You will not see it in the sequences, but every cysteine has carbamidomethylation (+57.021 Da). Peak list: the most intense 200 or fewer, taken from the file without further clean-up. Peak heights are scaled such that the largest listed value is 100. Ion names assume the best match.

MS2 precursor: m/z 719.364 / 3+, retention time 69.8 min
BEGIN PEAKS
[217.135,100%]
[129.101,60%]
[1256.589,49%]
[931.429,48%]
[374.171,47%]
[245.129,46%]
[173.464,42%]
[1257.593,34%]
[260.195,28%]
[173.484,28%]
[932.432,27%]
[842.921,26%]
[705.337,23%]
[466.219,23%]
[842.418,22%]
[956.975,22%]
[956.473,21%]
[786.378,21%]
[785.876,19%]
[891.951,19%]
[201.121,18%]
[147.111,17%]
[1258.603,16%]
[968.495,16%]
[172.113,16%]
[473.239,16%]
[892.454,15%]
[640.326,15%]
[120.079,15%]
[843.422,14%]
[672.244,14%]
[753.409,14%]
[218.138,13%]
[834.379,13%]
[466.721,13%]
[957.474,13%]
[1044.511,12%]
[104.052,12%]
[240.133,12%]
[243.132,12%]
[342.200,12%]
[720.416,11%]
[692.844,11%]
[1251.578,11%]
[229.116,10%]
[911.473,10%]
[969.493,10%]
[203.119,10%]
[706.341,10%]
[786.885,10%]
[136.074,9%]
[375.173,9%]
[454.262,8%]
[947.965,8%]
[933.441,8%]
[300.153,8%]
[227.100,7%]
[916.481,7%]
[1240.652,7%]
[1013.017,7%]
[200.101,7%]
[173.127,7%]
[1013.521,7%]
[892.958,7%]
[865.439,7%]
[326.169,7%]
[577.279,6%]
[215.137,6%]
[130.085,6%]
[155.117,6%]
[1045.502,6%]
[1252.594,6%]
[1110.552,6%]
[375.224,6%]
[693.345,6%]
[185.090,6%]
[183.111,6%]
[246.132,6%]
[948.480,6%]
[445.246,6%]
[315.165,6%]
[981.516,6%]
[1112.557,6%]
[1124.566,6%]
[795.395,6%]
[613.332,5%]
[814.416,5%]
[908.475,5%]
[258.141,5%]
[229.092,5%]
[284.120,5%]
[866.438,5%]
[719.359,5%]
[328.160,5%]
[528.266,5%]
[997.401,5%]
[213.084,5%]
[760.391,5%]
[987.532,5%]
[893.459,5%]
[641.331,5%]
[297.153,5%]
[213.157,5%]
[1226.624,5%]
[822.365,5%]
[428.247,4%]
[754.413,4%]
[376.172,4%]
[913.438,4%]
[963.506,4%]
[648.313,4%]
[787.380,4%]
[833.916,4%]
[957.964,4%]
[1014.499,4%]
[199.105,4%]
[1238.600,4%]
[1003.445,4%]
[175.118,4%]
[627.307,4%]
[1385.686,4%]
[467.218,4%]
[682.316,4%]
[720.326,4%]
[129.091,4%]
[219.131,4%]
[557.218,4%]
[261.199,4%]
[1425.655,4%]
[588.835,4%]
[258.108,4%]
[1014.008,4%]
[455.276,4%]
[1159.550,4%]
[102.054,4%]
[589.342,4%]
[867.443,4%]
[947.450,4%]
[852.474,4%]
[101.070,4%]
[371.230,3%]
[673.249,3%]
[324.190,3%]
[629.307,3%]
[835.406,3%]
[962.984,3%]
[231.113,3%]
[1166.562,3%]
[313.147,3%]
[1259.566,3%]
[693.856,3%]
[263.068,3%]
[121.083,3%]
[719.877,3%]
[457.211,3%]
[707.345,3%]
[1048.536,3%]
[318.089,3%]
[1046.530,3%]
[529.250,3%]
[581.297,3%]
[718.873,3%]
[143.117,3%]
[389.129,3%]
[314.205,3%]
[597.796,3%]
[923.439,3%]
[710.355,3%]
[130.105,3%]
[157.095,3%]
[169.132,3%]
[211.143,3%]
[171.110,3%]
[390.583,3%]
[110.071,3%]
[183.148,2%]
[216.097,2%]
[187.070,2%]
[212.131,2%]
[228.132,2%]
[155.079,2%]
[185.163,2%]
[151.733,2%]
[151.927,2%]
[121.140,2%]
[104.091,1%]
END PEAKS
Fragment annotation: y1 at 147.111, y2 at 260.195, y3 at 375.224, y5 at 577.279, y6 at 648.313, y7 at 705.337, y8 at 834.379, y9 at 931.429, y9++ at 466.219, y10 at 1044.511, y12 at 1256.589, y13++ at 692.844, y15++ at 785.876, y16++ at 842.418, y17++ at 891.951, y18++ at 956.473, y19++ at 1013.017, b2 at 245.129, b3 at 374.171, b4 at 473.239, b10 at 1112.557, b16++ at 833.916, y1-H2O at 129.101, y1-NH3 at 130.085, y9-H2O++ at 457.211, y18-NH3++ at 947.965, a2 at 217.135, a4 at 445.246, p+++ at 719.359, internal LG-CO at 143.117, internal LG at 171.110, internal LP-CO at 183.148, internal PD-CO at 185.090, internal VL-CO at 185.163, internal GE at 187.070, internal PE-CO at 199.105, internal EV-CO at 201.121, internal LP at 211.143, internal PD at 213.084, internal VL at 213.157, internal LE-CO at 215.137, internal GAS at 216.097, internal PE at 227.100, internal EV at 229.116, internal EK-H2O at 240.133, internal LE at 243.132, internal EGA at 258.108, internal EK at 258.141, internal PEG at 284.120, internal GEK-H2O at 297.153, internal LGE at 300.153, internal GEK at 315.165, internal SDD at 318.089, internal LEV-H2O at 324.190, internal PDL at 326.169, internal LEV at 342.200, internal ASDD at 389.129, internal LGEK at 428.247, internal KPDL at 454.262, internal PEGASD at 557.218, Imm-E at 102.054, Imm-M at 104.052, y1-H2O M+1 at 130.105, a2 M+1 at 218.138, b2 M+1 at 246.132, y2 M+1 at 261.199, b3 M+1 at 375.173, y9++ M+1 at 466.721, y13++ M+1 at 693.345, y7 M+1 at 706.341, y7 M+2 at 707.345, y15++ M+1 at 786.378, y15++ M+2 at 786.885, y15++ M+3 at 787.380, y16++ M+1 at 842.921, y16++ M+2 at 843.422, y17++ M+1 at 892.454, y17++ M+2 at 892.958, y17++ M+3 at 893.459, y9 M+1 at 932.432, y9 M+2 at 933.441, y18++ M+1 at 956.975, y18++ M+2 at 957.474, y19++ M+1 at 1013.521, y12 M+1 at 1257.593, y12 M+2 at 1258.603
Suggested sequence: MLEVLGEKPDLPEGASDDIK, 0.99
Matched intensity: 66%; Cleavages seen: 17 of 19; Stretches of unproven order: G6-E7, P9-D10

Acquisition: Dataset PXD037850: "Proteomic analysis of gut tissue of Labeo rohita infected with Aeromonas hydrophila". The sample is from Labeo rohita. Experimental condition: material: intestine tissue; treatment: vehicle (PBS injection); time: 48 hours post infection. Digested with trypsin. Instrument used: Orbitrap Fusion. Fragmentation used: HCD.